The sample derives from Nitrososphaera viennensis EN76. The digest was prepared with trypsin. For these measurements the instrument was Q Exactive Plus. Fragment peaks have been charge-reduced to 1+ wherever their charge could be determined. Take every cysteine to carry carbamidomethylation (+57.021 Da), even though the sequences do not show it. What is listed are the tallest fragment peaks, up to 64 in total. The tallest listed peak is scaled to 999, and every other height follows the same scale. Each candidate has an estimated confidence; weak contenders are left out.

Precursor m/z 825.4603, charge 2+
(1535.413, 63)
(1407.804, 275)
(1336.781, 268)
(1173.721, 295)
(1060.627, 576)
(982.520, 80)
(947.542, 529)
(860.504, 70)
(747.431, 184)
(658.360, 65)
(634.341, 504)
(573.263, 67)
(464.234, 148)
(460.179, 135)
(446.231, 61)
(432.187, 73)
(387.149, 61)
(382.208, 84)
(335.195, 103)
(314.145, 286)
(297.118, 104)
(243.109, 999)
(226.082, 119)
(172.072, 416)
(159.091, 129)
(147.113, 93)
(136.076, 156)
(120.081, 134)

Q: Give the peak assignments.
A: b3 243.109 | y10 1060.627 | y9 947.542 | y6 634.341 | b2 172.072 | y11 1173.721 | b4 314.145 | y13 1407.804 | y12 1336.781 | y7 747.431 | imm(Y) 136.076 | y4 464.234 | b5-NH3 460.179 | b3-NH3 226.082 | b4-NH3 297.118 | y3 335.195 | y1 147.113 | y8 860.504 | b6-NH3 573.263 | y4-H2O 446.231

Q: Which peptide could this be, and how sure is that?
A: NGAAYLLSLLGLETSK
How sure: very strong, 99%
Next best: nothing close

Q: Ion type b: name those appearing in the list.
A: b2, b3 and b4.

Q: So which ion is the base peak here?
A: What appears at m/z 243.109 is b3, namely the first 3 residues (NGA), charge 1+.

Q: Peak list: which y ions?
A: y1, y3, y4, y6, y7, y8, y9, y10, y11, y12 and y13.

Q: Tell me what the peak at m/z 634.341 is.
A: The signal at m/z 634.341 corresponds to y6, namely the last 6 residues (GLETSK), charge 1+.